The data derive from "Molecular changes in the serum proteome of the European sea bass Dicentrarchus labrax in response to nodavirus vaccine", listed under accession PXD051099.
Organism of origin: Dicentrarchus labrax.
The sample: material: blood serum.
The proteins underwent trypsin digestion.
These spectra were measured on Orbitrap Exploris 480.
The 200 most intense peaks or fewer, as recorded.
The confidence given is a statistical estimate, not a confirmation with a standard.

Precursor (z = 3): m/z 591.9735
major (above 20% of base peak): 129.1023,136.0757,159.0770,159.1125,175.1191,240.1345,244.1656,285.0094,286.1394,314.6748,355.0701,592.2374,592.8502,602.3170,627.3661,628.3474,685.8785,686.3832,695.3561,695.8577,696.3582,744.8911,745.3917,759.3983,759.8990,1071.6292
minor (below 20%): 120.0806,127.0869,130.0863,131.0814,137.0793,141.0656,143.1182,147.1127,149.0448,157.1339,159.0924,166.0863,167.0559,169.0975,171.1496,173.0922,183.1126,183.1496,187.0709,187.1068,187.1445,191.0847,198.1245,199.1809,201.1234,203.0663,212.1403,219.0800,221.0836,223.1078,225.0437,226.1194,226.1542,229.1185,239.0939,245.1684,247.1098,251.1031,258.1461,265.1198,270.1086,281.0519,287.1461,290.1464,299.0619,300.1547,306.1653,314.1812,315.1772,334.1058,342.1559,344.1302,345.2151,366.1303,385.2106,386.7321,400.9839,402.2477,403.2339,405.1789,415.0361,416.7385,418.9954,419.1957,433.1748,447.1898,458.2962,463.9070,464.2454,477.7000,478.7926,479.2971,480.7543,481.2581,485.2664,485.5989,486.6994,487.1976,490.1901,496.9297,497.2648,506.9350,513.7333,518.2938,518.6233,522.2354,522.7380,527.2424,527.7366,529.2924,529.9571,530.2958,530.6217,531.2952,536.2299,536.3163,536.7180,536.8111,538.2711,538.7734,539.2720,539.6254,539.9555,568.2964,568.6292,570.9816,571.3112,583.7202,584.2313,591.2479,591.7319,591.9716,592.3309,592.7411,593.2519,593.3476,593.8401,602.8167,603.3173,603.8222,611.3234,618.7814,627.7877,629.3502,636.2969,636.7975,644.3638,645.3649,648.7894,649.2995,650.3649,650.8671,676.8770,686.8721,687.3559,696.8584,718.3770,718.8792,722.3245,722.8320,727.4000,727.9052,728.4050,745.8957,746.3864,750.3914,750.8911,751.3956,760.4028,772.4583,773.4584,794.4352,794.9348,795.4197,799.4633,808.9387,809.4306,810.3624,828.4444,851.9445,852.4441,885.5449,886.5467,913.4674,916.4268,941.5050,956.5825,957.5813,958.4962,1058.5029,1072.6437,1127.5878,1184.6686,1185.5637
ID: ADVVWKDEIMNAARR (confidence 0.99)
Modifications: none | Precursor mass error: -0.3 ppm | Explained intensity: 23% | Bonds covered: 9 of 14 | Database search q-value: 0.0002 | From protein: EGF-like domain-containing protein (LOC127374539, A0A8C4H5Z3) | Location: 365-379 | Protein's organism: Dicentrarchus labrax
Ion assignments:
ion	m/z
y1	175.1191
y6	718.3770
y8^2	480.7543
y9^2	538.2711
y10^2	602.3170
y11^2	695.3561
y12^2	744.8911
y12^3	496.9297
y13^2	794.4352
y14^2	851.9445
y14^3	568.2964
b2	187.0709
b3	286.1394
b4	385.2106
y9-NH3	1058.5029
a2	159.0770
a3	258.1461
precursor^3	591.9716
W immonium	159.0924
y8^2 iso1	481.2581
y12^3 iso1	497.2648
y9^2 iso1	538.7734
y9^2 iso2	539.2720
y14^3 iso1	568.6292
y10^2 iso1	602.8167
y10^2 iso2	603.3173
y10^2 iso3	603.8222
y11^2 iso1	695.8577
y11^2 iso2	696.3582
y11^2 iso3	696.8584
y12^2 iso1	745.3917
y12^2 iso2	745.8957
y13^2 iso1	794.9348
y14^2 iso1	852.4441
Likely interfering peptide: ASVM(ox)ADIDALKADITPK [z=3] - y1 147.1127, y2 244.1656, y3 345.2151, b4 405.1789, y4 458.2962, b6 591.2479, y6 644.3638, y7 772.4583, y8 885.5449, y9 956.5825